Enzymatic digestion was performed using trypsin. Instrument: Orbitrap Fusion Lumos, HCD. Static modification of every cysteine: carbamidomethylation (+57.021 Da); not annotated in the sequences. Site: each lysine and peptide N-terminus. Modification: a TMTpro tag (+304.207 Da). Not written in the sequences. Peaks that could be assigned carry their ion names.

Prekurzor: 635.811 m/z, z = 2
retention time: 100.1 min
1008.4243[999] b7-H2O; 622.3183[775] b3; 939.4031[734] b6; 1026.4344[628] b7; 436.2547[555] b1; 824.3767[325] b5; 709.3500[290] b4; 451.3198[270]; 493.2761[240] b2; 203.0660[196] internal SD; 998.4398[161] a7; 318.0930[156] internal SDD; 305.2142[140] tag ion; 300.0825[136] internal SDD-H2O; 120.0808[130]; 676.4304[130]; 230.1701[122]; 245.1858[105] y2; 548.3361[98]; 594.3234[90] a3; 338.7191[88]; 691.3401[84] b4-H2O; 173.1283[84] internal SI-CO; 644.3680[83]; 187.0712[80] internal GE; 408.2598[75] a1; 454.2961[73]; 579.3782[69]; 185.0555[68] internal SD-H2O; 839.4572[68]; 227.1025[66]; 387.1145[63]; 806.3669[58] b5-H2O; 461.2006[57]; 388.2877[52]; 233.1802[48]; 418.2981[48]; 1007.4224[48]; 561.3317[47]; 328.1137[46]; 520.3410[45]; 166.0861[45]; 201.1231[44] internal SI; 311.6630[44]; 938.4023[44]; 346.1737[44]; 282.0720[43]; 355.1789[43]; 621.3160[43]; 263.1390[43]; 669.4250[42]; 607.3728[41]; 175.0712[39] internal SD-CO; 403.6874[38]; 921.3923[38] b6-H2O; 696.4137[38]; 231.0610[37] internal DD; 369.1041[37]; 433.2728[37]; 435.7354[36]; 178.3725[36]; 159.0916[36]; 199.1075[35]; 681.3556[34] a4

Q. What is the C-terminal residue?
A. Residue: leucine or isoleucine (L/I).

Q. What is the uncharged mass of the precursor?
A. The m/z less the proton mass (1.00728), all multiplied by 2, is 1269.607 Da.

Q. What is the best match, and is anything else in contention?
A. MGESDDSIL
Probability correct: 99%